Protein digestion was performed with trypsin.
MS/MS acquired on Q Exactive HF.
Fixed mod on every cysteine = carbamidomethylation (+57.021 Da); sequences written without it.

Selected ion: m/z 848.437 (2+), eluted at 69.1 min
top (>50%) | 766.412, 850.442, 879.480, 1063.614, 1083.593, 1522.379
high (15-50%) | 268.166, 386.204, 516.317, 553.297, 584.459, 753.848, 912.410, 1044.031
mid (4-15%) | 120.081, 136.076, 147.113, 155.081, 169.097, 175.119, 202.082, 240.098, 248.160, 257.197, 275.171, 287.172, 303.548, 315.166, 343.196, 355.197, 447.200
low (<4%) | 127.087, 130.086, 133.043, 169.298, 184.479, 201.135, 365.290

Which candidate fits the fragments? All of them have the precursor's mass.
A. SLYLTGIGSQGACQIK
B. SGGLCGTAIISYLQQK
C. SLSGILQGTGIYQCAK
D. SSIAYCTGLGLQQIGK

Candidate B.

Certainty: 0.99
Fragment assignments:
130.086: y1-NH3
133.043: imm C(cam)
136.076: imm Y
147.113: y1
202.082: b3
275.171: y2
287.172: a4
315.166: b4
343.196: internal GTAI
386.204: y3-NH3
516.317: y4
766.412: y6
1063.614: y9